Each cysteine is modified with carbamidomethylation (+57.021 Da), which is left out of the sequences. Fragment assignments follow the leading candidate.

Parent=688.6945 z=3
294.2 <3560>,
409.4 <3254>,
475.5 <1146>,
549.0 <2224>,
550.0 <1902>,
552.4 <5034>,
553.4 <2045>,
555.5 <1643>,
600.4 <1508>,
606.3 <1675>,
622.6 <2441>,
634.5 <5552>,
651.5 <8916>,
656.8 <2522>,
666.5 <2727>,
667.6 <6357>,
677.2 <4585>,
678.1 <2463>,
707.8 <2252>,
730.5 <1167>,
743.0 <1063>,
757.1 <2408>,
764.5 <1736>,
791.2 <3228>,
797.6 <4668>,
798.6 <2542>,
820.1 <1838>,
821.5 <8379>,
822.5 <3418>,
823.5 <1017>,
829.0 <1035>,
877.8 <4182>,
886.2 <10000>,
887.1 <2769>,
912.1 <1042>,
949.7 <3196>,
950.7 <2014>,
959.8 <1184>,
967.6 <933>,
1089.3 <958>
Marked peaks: nothing assigned
Possible peptides: unassigned
Measured neutral mass: 2063.062 Da

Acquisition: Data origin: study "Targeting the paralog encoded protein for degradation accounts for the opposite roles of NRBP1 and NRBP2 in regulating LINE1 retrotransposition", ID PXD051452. The material is from Homo sapiens. Recorded for this sample: strain: MCF-7; material: cells; extract: immunoprecipitate, in-gel trypsin digest. The enzyme used for digestion was trypsin. MS2 resolution: low (0.5 m/z tolerance).